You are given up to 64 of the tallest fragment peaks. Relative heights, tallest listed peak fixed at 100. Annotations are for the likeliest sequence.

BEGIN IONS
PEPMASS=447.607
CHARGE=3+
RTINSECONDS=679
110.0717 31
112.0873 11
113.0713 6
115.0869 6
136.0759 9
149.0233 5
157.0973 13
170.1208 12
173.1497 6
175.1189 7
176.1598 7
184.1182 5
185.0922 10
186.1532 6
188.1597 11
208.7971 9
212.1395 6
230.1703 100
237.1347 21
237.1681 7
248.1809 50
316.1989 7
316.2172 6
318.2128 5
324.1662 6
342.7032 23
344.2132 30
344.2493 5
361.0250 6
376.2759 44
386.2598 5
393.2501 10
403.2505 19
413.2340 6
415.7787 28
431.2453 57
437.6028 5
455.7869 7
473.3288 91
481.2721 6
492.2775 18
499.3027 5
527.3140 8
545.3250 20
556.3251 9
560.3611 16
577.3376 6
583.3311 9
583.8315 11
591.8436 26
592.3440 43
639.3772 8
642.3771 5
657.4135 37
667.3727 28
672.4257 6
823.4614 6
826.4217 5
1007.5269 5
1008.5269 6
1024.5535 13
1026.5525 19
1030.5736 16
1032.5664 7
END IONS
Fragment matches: 376.2759 is y1 +K[+229.1629] | 473.3288 is y2 +P | 237.1681 is y2++ | 560.3611 is y3 +S | 657.4135 is y4 +P | 455.7869 is y6++ +PR | 499.3027 is y7++ +S | 344.2132 is b1 +[+229.1629]-N | 431.2453 is b2 +S | 342.7032 is b4++ +PR | 413.2340 is b2-H2O | 667.3727 is b4-NH3 | 316.2172 is a1 | 403.2505 is a2 | 112.0873 is imm R-NH3 | 230.1703 is cleaved tag
Peptide matches:
1) [+229.1629]-NSPRPSPK[+229.1629] - 99%
PTMs: a TMT 6/10/11-plex tag on the N-terminus and a TMT 6/10/11-plex tag on K8 | Calculated mass: 1339.7978 Da | Matched intensity: 47% | Bond coverage: 6 of 7 | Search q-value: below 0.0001 | From protein: SLAIN motif-containing protein 2 (SLAIN2, Q9P270) | Taxon: Homo sapiens | Order not fixed by the main ion series: P3-R4

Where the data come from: The biological source of the sample is Homo sapiens. Conditions of this sample: run type: fraction series; material: cells; fraction: 6. Digest: trypsin. Precursors were fragmented using HCD; instrument: Q Exactive HF.